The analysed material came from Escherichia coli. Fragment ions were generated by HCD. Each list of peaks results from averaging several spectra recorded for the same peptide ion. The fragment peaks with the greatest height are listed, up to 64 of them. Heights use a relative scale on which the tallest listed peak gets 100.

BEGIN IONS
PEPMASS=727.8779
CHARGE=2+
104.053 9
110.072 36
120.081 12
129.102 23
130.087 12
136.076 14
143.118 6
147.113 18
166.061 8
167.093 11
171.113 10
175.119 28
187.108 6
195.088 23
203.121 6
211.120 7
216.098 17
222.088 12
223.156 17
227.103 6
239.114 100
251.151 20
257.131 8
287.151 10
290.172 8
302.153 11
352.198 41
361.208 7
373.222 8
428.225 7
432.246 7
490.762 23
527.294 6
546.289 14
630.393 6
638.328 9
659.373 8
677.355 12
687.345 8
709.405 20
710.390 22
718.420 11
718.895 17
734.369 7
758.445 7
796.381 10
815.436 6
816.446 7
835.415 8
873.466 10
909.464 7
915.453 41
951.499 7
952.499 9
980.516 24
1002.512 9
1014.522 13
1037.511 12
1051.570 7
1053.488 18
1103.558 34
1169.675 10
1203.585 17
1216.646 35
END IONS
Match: THLTEDVINAAE(+14.02)K
Confidence: confident, 99%
Cleavages seen: 12 of 12 | Protein: D-3-phosphoglycerate dehydrogenase (serA, P0A9T0) | Location: 63-75
Peak labels:
- imm(H), 110.072
- y1-H2O, 129.102
- y1-NH3, 130.087
- y1, 147.113
- a2, 211.120
- int HL-CO, 223.156
- b2, 239.114
- int HL, 251.151
- y2, 290.172
- b3, 352.198
- y3, 361.208
- y4, 432.246
- y5, 546.289
- y6, 659.373
- y12²⁺, 677.355
- y7, 758.445
- b7, 796.381
- y8, 873.466
- b8, 909.464
- y9, 1002.512
- y10, 1103.558
- y11, 1216.646